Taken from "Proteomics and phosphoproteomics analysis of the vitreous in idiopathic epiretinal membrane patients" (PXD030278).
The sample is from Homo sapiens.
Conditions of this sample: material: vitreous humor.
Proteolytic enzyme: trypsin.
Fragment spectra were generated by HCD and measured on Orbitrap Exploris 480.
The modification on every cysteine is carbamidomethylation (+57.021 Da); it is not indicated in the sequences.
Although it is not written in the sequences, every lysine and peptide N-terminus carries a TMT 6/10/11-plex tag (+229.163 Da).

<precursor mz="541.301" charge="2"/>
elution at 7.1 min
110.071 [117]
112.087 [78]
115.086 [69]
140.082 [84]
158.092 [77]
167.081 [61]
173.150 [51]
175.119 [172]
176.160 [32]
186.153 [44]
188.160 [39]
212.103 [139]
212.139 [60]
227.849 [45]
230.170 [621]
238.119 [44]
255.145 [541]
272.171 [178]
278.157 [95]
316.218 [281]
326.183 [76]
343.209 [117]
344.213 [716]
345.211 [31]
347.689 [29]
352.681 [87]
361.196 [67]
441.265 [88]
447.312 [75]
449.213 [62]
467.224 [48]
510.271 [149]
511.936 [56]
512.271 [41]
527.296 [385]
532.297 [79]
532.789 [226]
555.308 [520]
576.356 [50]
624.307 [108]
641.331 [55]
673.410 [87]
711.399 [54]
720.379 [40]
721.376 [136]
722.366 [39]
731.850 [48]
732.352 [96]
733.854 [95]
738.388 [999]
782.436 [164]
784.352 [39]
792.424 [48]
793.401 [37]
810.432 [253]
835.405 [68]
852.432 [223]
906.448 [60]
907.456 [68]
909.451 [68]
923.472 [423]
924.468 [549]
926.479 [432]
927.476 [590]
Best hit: NPNPSAPR
Confidence: secure
Runners-up: none close
PTMs: only the fixed ones | Elemental formula: C43[13C]4H77N14[15N]O14 | Monoisotopic mass: 1080.5879 Da | Matched intensity: 61% | Protein match: Alpha-2-antiplasmin (SERPINF2, P08697) | Organism: Homo sapiens | Residues whose order the peaks leave open: P4-S5
Ions assigned: 738.388 y7; 344.213 b1; 230.170 tag ion; 255.145 y2-NH3; 555.308 b3; 527.296 y5; 316.218 a1; 810.432 b6; 532.789 precursor-NH3++; 272.171 y2; 175.119 y1; 782.436 a6; 510.271 y5-NH3; 212.103 internal-PN; 721.376 b5-H2O; 343.209 y3; 624.307 y6-NH3; 441.265 b2; 532.297 precursor-H2O++; 112.087 imm R-NH3; 158.092 y1-NH3; 326.183 y3-NH3; 641.331 y6; 792.424 b6-H2O; 467.224 internal-PNPSA; 720.379 y7-H2O; 722.366 b5-NH3; 793.401 b6-NH3